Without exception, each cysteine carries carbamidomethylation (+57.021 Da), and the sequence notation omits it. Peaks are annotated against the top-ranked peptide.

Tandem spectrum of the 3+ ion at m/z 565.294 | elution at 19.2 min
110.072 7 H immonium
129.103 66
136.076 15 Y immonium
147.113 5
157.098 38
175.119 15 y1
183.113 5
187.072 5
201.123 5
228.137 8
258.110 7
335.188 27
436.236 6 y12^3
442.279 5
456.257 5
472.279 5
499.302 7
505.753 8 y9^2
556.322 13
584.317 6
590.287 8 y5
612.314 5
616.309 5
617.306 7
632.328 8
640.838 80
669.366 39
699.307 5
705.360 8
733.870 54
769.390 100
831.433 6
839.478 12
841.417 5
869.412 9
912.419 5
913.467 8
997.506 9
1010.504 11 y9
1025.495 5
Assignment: [-17.0265]-QIYPAKPSVHTEANR [55%] / GGIGEQNEKLWSFTK [5%]

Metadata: Organism(s): Bos taurus. Conditions of this sample: strain: Holstein; material: rumen epithelium. Proteolytic enzyme: trypsin. Acquisition details: instrument Q Exactive HF, fragmentation HCD.